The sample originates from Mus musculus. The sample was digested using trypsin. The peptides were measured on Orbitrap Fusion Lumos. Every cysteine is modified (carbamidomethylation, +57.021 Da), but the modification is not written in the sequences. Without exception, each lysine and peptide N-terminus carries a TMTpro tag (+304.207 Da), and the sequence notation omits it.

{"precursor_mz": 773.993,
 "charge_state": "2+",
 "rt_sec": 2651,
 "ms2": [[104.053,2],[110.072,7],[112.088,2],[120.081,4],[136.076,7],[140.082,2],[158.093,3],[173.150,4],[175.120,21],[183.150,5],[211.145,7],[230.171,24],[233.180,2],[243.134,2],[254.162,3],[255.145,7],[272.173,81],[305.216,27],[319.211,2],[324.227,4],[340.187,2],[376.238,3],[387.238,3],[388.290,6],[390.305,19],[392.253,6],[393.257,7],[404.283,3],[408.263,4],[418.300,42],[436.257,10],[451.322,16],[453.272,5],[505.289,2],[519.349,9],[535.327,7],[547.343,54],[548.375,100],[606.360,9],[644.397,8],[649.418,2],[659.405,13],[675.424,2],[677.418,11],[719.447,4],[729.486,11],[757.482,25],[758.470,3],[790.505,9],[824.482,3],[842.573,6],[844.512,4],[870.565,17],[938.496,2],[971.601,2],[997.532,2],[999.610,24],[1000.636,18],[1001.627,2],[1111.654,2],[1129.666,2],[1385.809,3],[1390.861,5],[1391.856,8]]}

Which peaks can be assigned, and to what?
m/z 183.150: internal-PL-CO
m/z 211.145: internal-PL
m/z 243.134: internal-LE
m/z 305.216: cleaved tag
m/z 324.227: internal-PLL
m/z 340.187: internal-EPL
m/z 387.238: y4-NH3++
m/z 390.305: a1
m/z 418.300: b1
m/z 451.322: y1
m/z 453.272: internal-EPLL
m/z 519.349: a2
m/z 547.343: b2
m/z 548.375: y2
m/z 644.397: b3
m/z 659.405: y3-H2O
m/z 677.418: y3
m/z 729.486: a4
m/z 757.482: b4
m/z 790.505: y4
m/z 842.573: a5
m/z 870.565: b5
m/z 999.610: b6
m/z 1000.636: y6

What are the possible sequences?
LEPLLEPK [99%]